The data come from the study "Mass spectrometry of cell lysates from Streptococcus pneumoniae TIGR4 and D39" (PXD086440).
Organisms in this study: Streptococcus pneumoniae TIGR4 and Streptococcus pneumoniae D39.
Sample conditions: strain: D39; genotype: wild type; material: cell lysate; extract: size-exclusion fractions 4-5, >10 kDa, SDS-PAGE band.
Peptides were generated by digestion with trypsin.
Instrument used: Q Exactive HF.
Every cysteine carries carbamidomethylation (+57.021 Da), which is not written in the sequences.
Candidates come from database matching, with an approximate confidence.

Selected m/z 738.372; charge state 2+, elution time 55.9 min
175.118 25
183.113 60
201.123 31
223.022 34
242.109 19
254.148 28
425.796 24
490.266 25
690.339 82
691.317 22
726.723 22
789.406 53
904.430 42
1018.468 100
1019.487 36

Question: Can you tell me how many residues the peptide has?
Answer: 14 residues in total.

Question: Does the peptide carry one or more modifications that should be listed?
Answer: No, nothing to report.

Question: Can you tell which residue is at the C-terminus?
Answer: R, arginine.

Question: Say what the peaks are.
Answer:
175.118: y1
490.266: y4
690.339: y6
789.406: y7
904.430: y8
1018.468: y9
201.123: b2
183.113: b2-H2O
254.148: b3-H2O

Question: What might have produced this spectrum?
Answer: VTASVNDVAESVER
Certainty: very strong

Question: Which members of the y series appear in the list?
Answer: y1, y4, y6, y7, y8 and y9.

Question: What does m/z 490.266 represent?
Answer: The ion y4 gives the peak at m/z 490.266; it corresponds to the last 4 residues (SVER), charge 1+.

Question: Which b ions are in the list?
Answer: b2.

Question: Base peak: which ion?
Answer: The signal at m/z 1018.468 is annotated y9: the last 9 residues (NDVAESVER), charge 1+.